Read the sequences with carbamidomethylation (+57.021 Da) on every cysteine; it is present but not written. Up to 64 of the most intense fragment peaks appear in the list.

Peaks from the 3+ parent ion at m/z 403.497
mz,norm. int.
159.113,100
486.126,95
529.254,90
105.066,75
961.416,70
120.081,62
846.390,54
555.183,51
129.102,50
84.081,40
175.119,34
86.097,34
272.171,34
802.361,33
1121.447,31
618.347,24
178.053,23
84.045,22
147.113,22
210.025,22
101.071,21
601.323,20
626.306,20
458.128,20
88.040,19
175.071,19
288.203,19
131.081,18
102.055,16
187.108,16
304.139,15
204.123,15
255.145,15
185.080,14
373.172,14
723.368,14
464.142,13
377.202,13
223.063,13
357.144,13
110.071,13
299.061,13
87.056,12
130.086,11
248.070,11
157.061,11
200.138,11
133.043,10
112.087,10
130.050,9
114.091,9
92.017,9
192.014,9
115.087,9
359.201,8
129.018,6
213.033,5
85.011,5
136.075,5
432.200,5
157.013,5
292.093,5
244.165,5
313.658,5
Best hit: no peptide assigned
Neutral mass: 1207.469 Da

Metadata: Sample organism: Homo sapiens. Sample details: material: cerebrospinal fluid. Digested with trypsin. Acquisition was done on Q Exactive. Note that fragments of known charge are reported as if singly charged.